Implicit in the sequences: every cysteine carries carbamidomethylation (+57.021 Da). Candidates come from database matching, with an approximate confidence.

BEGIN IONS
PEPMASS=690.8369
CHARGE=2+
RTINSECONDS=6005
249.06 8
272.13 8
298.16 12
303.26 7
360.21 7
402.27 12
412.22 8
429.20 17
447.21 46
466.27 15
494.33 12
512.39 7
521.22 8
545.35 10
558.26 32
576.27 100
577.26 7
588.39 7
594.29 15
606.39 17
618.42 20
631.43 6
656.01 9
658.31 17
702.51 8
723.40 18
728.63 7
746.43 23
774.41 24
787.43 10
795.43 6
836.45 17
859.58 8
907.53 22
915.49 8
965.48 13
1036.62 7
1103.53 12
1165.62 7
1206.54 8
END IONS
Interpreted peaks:
303.26  y2
466.27  y3
594.29  y4
723.40  y5
836.45  y6
907.53  y7
1036.62  y8
545.35  b6
658.31  b7
787.43  b8
915.49  b9
1206.54  b11
576.27  y4-H2O
Putative IDs:
- AAMAEALEQYQR, almost certain, 99%
Error: +6.4 ppm; Explained intensity: 42%; Cleavages seen: 8 of 11; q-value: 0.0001; Taxon: Leishmania donovani; Measured neutral mass: 1379.659 Da; Residues the ladder does not order: A1-A4

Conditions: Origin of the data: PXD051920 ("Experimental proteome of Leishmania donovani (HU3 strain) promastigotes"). Taxonomy: Leishmania donovani. Recorded for this sample: strain: HU3; material: promastigote cells; time: mid-logarithmic growth phase; medium: RPMI with 10% fetal bovine serum and hemin. The proteins had been digested by trypsin. Measured on LTQ Orbitrap Velos. Fragment tolerance: 0.5 m/z.